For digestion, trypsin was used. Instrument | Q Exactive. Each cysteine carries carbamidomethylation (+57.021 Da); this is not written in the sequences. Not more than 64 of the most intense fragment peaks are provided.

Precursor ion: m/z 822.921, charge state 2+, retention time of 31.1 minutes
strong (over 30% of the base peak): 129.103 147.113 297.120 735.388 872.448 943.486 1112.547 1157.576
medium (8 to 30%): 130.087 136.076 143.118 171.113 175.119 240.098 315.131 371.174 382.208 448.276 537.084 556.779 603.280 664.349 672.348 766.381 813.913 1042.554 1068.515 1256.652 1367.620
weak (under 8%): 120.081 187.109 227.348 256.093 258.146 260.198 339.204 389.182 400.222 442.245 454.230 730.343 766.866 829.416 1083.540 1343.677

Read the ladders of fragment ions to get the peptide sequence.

Precursor m/z 822.921, charge 2+, neutral mass 1643.827 Da.

With water plus a proton (19.018) as the starting point, the y ladder from the C-terminus reads:
y1 147.113: +128.095 = K
y2 260.198: +113.085 = L/I
y4 448.276: +188.078 = a gap, perhaps G + M, or S + T
y6 664.349: +216.073 = a gap, perhaps D + T, or E + S
y7 735.388: +71.039 = A
y8 872.448: +137.060 = H
y9 943.486: +71.038 = A
y10 1042.554: +99.068 = V
y11 1157.576: +115.022 = D
y12 1256.652: +99.076 = V
y13 1343.677: +87.025 = S
Last y -> MH+ (whole peptide): 301.16 = an unread stretch

b series | from N-terminus | start H+ (1.007):
b2 171.113: +170.106 = a gap, perhaps A + V, or G + L/I
b4 389.182: +218.069 = a gap, perhaps A + M(+15.99), or M + S
b6 603.280: +214.098 = a gap, perhaps D + V
b(n) 1068.515: +465.235 = an unread stretch

From b 171.113, y 1343.677 and the neutral mass: 131.05 = M
From b 1068.515, y 664.349 and the neutral mass: 87.02 = S
From b 1068.515, y 448.276 and the neutral mass: 129.05 = E

What the steps support is (170.106 Da)MSVDVAHASE(188.078 Da)LK; they leave the rest open. Mass does not tell L from I, so L stands for either.

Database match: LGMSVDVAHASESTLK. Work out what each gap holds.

- LG: calculated 170.106, observed 170.106
- ST: calculated 188.080, observed 188.078
Peptide mass: 1643.819 Da (calculated).

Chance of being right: 0.90
Assignments:
129.103  y1-H2O
130.087  y1-NH3
143.118  a2
147.113  y1
171.113  b2
187.109  SV internal
260.198  y2
371.174  b4-H2O
389.182  b4
448.276  y4
603.280  b6
664.349  y6
672.348  y13^2
735.388  y7
766.381  y15^2
813.913  parent-H2O^2
872.448  y8
943.486  y9
1042.554  y10
1068.515  b11
1157.576  y11
1256.652  y12
1343.677  y13
1367.620  b14-H2O